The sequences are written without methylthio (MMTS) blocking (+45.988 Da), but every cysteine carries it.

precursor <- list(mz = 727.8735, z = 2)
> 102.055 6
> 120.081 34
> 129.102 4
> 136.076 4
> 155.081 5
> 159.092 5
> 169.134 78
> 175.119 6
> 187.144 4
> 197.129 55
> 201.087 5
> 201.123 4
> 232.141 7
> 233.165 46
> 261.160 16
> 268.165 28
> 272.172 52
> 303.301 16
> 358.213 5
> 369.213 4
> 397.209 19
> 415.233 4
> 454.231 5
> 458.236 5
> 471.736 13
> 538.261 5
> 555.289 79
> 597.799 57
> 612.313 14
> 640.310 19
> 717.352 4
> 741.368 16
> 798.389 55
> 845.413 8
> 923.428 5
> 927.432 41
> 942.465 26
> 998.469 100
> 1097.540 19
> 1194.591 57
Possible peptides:
  FLPVAEGWPGEPR: very strong
Formula: C69H99N17O18
Calculated mass: 1453.7354 Da
Precursor error: -2.0 ppm
Cleavages seen: 10 of 12
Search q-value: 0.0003
Measured neutral mass: 1453.732 Da
Order not fixed by the main ion series: F1-L2, G10-E11
Peaks accounted for: 102.055 is imm E, 120.081 is imm F, 155.081 is internal-PG, 159.092 is imm W, 169.134 is internal-PV-CO, 175.119 is y1, 197.129 is internal-PV, 201.087 is internal-AE, 233.165 is a2, 261.160 is b2, 268.165 is internal-PVA, 272.172 is y2, 358.213 is b3, 397.209 is internal-PVAE, 454.231 is internal-PVAEG, 458.236 is y4, 538.261 is y5-NH3, 555.289 is y5, 597.799 is y11 2+, 640.310 is internal-PVAEGW, 741.368 is y6, 798.389 is y7, 927.432 is y8, 998.469 is y9, 1097.540 is y10, 1194.591 is y11

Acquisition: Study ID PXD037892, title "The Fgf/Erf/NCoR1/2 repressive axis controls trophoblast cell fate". Origin (species): Mus musculus. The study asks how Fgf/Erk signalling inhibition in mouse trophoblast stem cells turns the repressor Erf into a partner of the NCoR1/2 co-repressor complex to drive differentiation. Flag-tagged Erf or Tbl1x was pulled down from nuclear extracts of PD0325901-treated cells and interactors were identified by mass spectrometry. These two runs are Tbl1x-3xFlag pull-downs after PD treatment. Conditions of this sample: strain: TSGFP trophoblast stem cell line; material: trophoblast stem cells; genotype: Tbl1x-3xFlag overexpression; treatment: PD0325901; dose: 3 µM; extract: anti-FLAG co-immunoprecipitation of nuclear extract, on-bead digest; method: Q Exactive HF. Protein digestion was performed with trypsin. The method of fragmentation was HCD.